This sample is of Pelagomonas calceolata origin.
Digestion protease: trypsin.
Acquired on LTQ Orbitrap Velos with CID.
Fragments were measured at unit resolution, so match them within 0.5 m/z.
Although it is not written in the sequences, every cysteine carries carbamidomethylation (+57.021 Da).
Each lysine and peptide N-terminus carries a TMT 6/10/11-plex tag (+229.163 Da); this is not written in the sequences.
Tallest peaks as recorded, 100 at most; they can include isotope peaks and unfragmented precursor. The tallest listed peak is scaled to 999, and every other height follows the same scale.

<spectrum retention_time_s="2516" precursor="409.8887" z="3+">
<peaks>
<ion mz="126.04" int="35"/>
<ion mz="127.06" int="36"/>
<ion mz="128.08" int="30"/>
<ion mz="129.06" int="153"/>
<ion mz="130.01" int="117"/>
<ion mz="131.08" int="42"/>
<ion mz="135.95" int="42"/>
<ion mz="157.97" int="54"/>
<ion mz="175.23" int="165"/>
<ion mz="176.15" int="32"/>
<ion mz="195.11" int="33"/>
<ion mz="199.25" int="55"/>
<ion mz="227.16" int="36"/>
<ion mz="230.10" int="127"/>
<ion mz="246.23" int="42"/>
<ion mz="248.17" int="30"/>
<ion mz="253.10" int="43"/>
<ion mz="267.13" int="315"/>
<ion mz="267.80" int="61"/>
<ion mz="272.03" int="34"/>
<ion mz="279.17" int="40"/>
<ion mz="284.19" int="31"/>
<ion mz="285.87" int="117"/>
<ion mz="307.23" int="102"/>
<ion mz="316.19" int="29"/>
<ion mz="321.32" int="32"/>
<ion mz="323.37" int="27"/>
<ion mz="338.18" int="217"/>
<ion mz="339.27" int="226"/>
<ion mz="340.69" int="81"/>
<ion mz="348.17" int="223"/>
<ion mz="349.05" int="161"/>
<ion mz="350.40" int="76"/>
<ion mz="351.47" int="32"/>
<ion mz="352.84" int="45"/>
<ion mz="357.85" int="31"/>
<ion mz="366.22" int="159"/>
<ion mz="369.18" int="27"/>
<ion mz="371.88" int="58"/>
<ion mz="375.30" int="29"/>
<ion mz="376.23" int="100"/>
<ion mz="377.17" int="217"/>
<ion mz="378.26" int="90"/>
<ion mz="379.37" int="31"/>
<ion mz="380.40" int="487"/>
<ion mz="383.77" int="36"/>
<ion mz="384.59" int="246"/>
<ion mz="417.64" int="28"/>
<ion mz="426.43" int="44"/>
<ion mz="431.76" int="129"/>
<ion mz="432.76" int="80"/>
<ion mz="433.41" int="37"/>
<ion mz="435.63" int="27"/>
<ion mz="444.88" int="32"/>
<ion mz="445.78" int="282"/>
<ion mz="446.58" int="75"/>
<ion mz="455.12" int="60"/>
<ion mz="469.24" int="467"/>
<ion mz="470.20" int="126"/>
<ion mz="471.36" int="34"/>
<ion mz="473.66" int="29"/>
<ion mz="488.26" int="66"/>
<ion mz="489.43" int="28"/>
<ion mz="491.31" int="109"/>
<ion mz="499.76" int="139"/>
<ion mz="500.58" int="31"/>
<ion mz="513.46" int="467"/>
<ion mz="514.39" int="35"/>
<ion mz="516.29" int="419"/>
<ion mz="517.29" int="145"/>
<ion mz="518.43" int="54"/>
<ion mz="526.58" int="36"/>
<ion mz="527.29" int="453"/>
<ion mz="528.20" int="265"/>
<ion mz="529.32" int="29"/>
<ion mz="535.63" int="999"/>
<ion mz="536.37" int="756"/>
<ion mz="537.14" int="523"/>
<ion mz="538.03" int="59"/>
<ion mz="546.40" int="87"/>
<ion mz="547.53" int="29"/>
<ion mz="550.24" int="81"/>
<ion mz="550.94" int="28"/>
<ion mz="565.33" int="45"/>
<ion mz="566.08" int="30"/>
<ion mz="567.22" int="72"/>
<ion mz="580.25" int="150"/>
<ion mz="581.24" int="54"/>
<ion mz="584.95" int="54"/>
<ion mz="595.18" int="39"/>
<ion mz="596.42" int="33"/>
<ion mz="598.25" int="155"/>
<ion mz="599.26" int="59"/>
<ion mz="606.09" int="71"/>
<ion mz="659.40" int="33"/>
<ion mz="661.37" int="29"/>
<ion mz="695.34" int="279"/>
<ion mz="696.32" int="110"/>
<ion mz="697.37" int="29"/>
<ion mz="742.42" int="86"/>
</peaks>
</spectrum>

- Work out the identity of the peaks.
  175.23 y1+ +R; 338.18 y2+ +Y; 469.24 y3+ +M; 598.25 y4+ +E; 695.34 y5+ +P; 348.17 y5++; 377.17 b1+ +F; 267.13 b2++ +R; 380.40 b4++ +PE; 445.78 b5++ +M; 527.29 b6++ +Y; 580.25 y4-H2O+; 339.27 y5-H2O++; 516.29 b2-NH3+; 470.20 y3+ isotope; 517.29 b2-NH3+ isotope; 599.26 y4+ isotope; 696.32 y5+ isotope

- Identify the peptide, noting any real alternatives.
  FRPEMYR (99%)

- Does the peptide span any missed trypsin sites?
  Zero missed sites.

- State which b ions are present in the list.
  b1, b2, b4, b5 and b6.